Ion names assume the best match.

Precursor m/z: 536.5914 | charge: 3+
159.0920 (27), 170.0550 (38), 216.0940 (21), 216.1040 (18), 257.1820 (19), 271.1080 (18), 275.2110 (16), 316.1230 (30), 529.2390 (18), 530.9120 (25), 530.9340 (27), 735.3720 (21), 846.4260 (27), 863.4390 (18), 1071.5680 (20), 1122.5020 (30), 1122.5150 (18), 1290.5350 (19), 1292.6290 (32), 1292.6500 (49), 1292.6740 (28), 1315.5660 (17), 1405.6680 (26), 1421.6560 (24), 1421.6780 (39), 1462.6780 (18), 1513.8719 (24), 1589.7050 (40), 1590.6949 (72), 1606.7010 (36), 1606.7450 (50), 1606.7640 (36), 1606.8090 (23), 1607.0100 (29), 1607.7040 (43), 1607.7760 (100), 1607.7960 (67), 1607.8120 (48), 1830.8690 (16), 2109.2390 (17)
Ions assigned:
  275.2110 y2
  735.3720 y6
  863.4390 y7
  1122.5150 y10
  1292.6290 y12
  1421.6780 y13
  316.1230 b2
  846.4260 y7-NH3
  1315.5660 b12-H2O
  530.9120 prec-NH3 3+
  159.0920 imm(W)
Top candidate: WEAVDGSQTETEKK, probable, 90%
Elemental formula: C68H106N18O27; Precursor error: +3.0 ppm; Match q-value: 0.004; Observed mass: 1606.752 Da

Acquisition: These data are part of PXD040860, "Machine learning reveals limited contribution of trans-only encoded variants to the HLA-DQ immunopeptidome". Organism: Homo sapiens. A protease was not used on the sample before the peptides were measured. Spectrometer: TripleTOF 5600.